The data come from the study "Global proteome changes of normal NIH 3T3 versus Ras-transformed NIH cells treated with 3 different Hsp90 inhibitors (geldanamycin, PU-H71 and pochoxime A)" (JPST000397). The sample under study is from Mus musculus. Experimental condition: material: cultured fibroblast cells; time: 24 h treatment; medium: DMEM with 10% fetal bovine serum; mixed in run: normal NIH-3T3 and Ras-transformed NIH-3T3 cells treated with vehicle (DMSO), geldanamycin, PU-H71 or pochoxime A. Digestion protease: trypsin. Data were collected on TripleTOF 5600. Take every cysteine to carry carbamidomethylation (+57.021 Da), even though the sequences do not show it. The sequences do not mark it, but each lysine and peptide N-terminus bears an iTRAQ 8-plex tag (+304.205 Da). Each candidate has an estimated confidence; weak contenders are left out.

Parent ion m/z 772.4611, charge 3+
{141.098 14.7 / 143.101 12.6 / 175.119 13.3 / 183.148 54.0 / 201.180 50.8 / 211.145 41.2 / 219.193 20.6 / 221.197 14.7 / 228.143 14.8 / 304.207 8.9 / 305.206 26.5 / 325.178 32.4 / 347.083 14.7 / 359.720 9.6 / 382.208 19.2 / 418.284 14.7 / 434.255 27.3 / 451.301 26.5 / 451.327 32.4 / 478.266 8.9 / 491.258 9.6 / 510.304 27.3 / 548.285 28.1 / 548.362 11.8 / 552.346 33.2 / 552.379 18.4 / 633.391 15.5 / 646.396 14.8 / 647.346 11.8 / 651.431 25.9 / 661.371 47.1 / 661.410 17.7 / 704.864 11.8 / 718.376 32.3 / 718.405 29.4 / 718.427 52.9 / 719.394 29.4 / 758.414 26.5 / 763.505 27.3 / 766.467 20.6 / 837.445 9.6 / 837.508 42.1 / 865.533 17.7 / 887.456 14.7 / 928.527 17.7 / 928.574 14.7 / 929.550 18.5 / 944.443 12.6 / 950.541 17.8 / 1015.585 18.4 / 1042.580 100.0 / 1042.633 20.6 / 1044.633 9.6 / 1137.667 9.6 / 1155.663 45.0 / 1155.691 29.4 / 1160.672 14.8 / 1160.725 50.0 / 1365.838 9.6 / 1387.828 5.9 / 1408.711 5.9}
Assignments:
ion	m/z
internal-GPLN	382.21
b1	434.26
y1	451.33
y3	651.43
b4	661.37
b5	718.41
y4	766.47
y5	837.51
b7	928.53
b8	1042.58
b9-H2O	1137.67
b9	1155.66
y8	1160.73
y10	1387.83
Hits:
  EGGLGPLNIPLLADVTK - 0.99
Modifications: only the fixed ones
Chemical formula: C91[13C]14H179N25[15N]2O30
Mass error: -4.6 ppm
Matched intensity: 33%
Protein: Peroxiredoxin-2 (Prdx2, Q61171)
Residues: 93-109
Protein's organism: Mus musculus
Observed mass: 2314.361 Da